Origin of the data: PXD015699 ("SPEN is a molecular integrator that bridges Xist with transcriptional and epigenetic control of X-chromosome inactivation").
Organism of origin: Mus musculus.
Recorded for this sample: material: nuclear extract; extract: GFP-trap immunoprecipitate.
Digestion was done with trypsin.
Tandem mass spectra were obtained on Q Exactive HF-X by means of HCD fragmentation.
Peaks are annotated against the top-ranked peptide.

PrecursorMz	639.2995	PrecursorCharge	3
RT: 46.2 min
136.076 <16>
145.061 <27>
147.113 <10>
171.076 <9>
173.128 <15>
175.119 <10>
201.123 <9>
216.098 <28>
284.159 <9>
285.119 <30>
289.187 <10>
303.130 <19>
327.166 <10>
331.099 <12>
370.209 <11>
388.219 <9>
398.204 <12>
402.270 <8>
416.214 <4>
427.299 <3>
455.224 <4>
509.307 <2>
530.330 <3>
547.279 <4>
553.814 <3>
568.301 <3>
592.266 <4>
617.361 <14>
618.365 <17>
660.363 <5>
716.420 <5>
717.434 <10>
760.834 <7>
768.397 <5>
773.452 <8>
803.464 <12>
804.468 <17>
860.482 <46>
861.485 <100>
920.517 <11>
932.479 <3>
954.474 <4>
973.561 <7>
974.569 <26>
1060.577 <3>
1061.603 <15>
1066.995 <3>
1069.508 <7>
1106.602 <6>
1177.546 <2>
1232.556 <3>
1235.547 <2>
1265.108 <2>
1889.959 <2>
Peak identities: y_1 = 147.11, y_4 = 509.31, y_6 = 768.40, y_8 = 954.47, y_9 = 1069.51, y_10 = 1232.56, y_13^2 = 760.83, Y immonium = 136.08
Best match: QGPISSNYDDAMQFSKK
Assignment confidence: fairly high, 90%
PTMs: none
Formula: C82H126N22O29S
Calculated mass: 1914.8782 Da
Cleavages seen: 7 of 16
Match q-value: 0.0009
Source protein: Zinc finger protein 281 (Znf281, Q99LI5)
Taxon: Mus musculus
Likely interfering peptide: SGASLGSVSQLAAK/2 at m/z 638.35, with b_2 = 145.06, b_3 = 216.10, y_3 = 289.19, b_4 = 303.13, y_4 = 402.27, b_5 = 416.21, y_5 = 530.33, y_6 = 617.36, y_8 = 803.46, y_9 = 860.48, y_10 = 973.56